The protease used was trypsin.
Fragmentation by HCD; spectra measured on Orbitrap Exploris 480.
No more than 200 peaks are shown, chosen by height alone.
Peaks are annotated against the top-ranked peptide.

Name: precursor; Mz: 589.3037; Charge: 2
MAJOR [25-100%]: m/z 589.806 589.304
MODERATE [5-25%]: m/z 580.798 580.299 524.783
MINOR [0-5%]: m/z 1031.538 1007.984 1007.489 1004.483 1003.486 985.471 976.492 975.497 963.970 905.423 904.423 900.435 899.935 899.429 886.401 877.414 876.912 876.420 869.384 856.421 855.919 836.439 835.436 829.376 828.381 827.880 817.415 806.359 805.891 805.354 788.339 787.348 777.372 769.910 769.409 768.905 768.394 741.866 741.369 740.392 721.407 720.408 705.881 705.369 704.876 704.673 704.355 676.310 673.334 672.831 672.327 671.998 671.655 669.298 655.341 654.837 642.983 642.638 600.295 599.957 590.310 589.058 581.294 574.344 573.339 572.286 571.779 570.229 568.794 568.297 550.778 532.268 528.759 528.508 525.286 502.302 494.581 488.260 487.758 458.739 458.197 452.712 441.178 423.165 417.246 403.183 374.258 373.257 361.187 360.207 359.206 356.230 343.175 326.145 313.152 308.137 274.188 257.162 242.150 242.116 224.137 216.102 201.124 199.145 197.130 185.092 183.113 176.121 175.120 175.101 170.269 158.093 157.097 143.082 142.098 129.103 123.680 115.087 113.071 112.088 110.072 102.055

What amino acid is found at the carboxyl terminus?
Arginine (R).

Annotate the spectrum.
y1 at 175.120 | y2 at 274.188 | y3 at 373.257 | y4 at 502.302 | y5 at 573.339 | y6 at 720.408 | y7 at 835.436 | y9 2+ at 524.783 | b3 at 343.175 | b4 at 458.197 | b6 at 676.310 | b7 at 805.354 | b7 2+ at 403.183 | b8 at 904.423 | b8 2+ at 452.712 | b9 at 1003.486 | y1-NH3 at 158.093 | y2-NH3 at 257.162 | y3-NH3 at 356.230 | y7-H2O at 817.415 | y8-NH3 2+ at 487.758 | y9-NH3 at 1031.538 | b3-NH3 at 326.145 | b4-NH3 at 441.178 | b7-H2O at 787.348 | b8-H2O at 886.401 | b9-H2O at 985.471 | a1 at 102.055 | a8 at 876.420 | a9 at 975.497 | precursor-H2O 2+ at 580.299 | precursor 2+ at 589.304 | VV internal at 199.145 | immonium R-NH3 at 112.088 | y1 13C at 176.121 | y3 13C at 374.258 | y8-NH3 2+ 13C at 488.260 | y9 2+ 13C at 525.286 | y5 13C at 574.344 | precursor-H2O 2+ 13C at 580.798 | precursor-H2O 2+ 13C2 at 581.294 | precursor 2+ 13C at 589.806 | precursor 2+ 13C2 at 590.310 | y6 13C at 721.407 | b7 13C at 806.359 | y7 13C at 836.439 | b8 13C at 905.423 | b9 13C at 1004.483

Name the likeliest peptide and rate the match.
* EGRDFAEVVR [almost certain, 99%]

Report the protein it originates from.
Probable transaldolase (tal, A0A1M6KCQ2, Desulfofundulus thermosubterraneus), residues 35 to 44.

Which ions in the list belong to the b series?
b3, b4, b6, b7, b8 and b9.

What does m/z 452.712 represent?
That peak, m/z 452.712, is b8 2+: the first 8 residues (EGRDFAEV), charge 2+.